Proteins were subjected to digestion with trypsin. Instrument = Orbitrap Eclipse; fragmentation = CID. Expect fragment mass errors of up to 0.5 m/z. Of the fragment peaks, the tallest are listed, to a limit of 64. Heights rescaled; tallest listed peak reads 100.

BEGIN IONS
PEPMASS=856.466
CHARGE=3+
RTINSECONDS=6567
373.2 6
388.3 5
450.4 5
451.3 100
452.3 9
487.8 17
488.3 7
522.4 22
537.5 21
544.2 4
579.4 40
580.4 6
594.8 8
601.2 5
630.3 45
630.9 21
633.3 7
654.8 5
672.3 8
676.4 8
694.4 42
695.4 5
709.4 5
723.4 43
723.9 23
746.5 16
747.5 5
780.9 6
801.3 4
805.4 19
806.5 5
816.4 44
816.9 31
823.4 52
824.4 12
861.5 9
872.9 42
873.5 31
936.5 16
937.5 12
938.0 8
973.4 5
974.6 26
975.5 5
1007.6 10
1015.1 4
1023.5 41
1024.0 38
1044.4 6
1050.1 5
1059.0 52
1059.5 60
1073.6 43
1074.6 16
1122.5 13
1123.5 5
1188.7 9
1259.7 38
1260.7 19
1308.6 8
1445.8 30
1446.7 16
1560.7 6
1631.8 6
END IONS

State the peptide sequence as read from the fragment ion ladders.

Taking the precursor at m/z 856.466 with its charge of 3+, we get a neutral mass of 2566.376 Da.

From a start of water plus a proton (19.018), the y ions read from the C-terminal end:
y1 451.3: +432.3 = K(+304.21)
y2 522.4: +71.1 = A
y3 579.4: +57.0 = G
y4 694.4: +115.0 = D
y5 823.4: +129.0 = E
y6 936.5: +113.1 = L/I
y7 1007.6: +71.1 = A
y8 1122.5: +114.9 = D
y9 1308.6: +186.1 = W
Mass difference, last y ion to MH+: 1258.8 = a gap of unknown composition

b ladder as read from the N-terminus, with a proton (1.007) as the base:
b 633.3: +632.3 = a gap of unknown composition
b 746.5: +113.2 = L/I
b 861.5: +115.0 = D
b 974.6: +113.1 = L/I
b 1073.6: +99.0 = V
b 1188.7: +115.1 = D
b 1259.7: +71.0 = A
b 1445.8: +186.1 = W
b 1560.7: +114.9 = D
b 1631.8: +71.1 = A

From these steps alone: [632.3 Da]LDLVDAWDALEDGAK[+304.2071]. Leu and Ile weigh the same, so both are written L.

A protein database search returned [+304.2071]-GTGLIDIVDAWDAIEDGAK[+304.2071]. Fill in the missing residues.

632.3: [+304.2071]-GTGL, 632.382 by calculation
Whole peptide: calculated 2566.378 Da, measured 2566.376.

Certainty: very high
Interpreted peaks: y_1 = 451.3, y_2 = 522.4, y_3 = 579.4, y_4 = 694.4, y_5 = 823.4, y_6 = 936.5, y_7 = 1007.6, y_8 = 1122.5, y_9 = 1308.6, y_9²⁺ = 654.8, b_4 = 633.3, b_5 = 746.5, b_6 = 861.5, b_7 = 974.6, b_7²⁺ = 487.8, b_8 = 1073.6, b_8²⁺ = 537.5, b_9 = 1188.7, b_9²⁺ = 594.8, b_10 = 1259.7, b_10²⁺ = 630.3, b_11 = 1445.8, b_11²⁺ = 723.4, b_12 = 1560.7, b_12²⁺ = 780.9, b_13 = 1631.8, b_13²⁺ = 816.4, b_14²⁺ = 872.9, b_17²⁺ = 1023.5, b_18²⁺ = 1059.5, y_4-H2O = 676.4, y_5-H2O = 805.4, b_18-H2O²⁺ = 1050.1, y_1 13C = 452.3, y_3 13C = 580.4, y_4 13C = 695.4, b_5 13C = 747.5, y_5 13C = 824.4, b_7 13C = 975.5, b_8 13C = 1074.6, y_8 13C = 1123.5, b_10 13C = 1260.7, b_11 13C = 1446.7